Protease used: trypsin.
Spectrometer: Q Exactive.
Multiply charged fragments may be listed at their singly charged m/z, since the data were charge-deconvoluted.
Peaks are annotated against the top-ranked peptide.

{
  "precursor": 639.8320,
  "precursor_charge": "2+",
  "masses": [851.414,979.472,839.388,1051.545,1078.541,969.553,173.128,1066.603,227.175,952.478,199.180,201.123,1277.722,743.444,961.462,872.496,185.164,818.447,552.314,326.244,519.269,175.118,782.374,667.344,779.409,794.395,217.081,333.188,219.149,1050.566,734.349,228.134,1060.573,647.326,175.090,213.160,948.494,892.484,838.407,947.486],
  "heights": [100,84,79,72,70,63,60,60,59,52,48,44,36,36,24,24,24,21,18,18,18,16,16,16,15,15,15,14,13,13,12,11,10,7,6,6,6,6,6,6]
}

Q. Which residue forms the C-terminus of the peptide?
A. R, arginine.

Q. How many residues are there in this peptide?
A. The peptide has 11 residues.

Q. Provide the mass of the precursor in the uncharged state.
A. It is 1277.649 Da, since (m/z − 1.00728) × 2 gives that value.

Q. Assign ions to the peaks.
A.
  175.118 y1 +R
  333.188 y3 +GT
  519.269 y4 +W
  647.326 y5 +Q
  794.395 y6 +F
  851.414 y7 +G
  979.472 y8 +Q
  1078.541 y9 +V
  201.123 b2 +SI
  961.462 y8-18
  173.128 a2

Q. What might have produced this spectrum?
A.
#1 SIVQGFQWGTR 0.99

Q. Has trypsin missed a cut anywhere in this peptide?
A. None present.

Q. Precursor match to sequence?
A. The deviation from the calculated m/z of 639.8331 is -1.7 ppm.

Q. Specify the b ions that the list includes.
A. b2.

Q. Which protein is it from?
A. 116 kDa U5 small nuclear ribonucleoprotein component (EFTUD2, Q15029), residues 765 to 775.